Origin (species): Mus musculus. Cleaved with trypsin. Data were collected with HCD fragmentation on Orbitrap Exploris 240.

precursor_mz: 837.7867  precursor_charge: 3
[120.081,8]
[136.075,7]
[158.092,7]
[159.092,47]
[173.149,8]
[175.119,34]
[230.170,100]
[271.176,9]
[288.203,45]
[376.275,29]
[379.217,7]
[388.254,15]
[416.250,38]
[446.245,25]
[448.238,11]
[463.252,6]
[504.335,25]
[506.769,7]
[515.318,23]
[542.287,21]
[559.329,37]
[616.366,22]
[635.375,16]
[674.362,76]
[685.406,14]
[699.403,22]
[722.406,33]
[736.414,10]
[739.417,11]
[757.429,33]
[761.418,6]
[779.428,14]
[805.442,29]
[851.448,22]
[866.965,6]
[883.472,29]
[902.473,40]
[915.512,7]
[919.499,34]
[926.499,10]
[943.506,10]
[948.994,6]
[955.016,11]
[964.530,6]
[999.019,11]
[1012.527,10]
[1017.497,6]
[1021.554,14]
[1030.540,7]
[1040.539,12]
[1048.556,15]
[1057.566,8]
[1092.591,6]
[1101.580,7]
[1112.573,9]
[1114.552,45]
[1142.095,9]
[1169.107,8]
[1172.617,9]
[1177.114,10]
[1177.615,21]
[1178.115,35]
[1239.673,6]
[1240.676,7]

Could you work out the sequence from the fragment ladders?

A neutral mass of 2510.338 Da follows from the precursor at m/z 837.7867 with charge 3+.

y ladder from the C-terminus, baseline water + proton = 19.018:
y1 175.119: +156.101 = R
y2 288.203: +113.084 = L/I
y(n) 674.362: +386.159 = a gap, left open
y(n) 902.473: +228.111 = tentatively D + L/I, or E + V, or M + P, order unknown
y(n) 1017.497: +115.024 = D
y(n) 1114.552: +97.055 = P
MH+ minus the last y ion: 1396.79 = a gap, left open

b ladder, starting at 1.007 for a proton, read from the N-terminus:
b1 416.250: +415.243 = W with the terminal +229.16
b2 515.318: +99.068 = V
b3 616.366: +101.048 = T
b4 779.428: +163.062 = Y
b5 926.499: +147.071 = F
b6 1040.539: +114.040 = N

b 1040.539 plus y 1114.552 differs from the neutral mass plus two protons by 357.26 = K(+229.16)

Sequence with mass gaps: [TMT6plex]-WVTYFNK[TMT6plex]PD(228.111 Da)(386.159 Da)LR. Read L as L or I.

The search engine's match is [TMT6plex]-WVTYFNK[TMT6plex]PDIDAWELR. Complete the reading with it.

Gap 228.111 -> ID (228.111)
Gap 386.159 -> AWE (386.159)
Whole peptide: calculated 2510.336 Da, measured 2510.338.

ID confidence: 99%
Peak identities: 120.081: imm(F), 136.075: imm(Y), 158.092: y1-NH3+, 159.092: imm(W), 175.119: y1+, 230.170: intact tag, 271.176: y2-NH3+, 288.203: y2+, 388.254: a1+, 416.250: b1+, 515.318: b2+, 616.366: b3+, 674.362: y5+, 699.403: b7++, 736.414: y10++, 739.417: b8-NH3++, 761.418: b4-H2O+, 779.428: b4+, 805.442: b9++, 866.965: y12++, 902.473: y7+, 919.499: b11++, 926.499: b5+, 955.016: b12++, 999.019: y14++, 1017.497: y8+, 1040.539: b6+, 1048.556: y15++, 1112.573: b14++, 1114.552: y9+
Another precursor seems to contribute: [TMT6plex]-TDLPTWSAAMDAGLESMQK[TMT6plex], charge 3, m/z 837.43; its peaks: 376.275: y1+, 446.245: b2+, 504.335: y2+, 559.329: b3+, 635.375: y3+, 722.406: y4+, 757.429: b5+, 851.448: y5+, 943.506: b6+, 964.530: y6+, 1021.554: y7+, 1030.540: b7+, 1092.591: y8+, 1101.580: b8+, 1172.617: b9+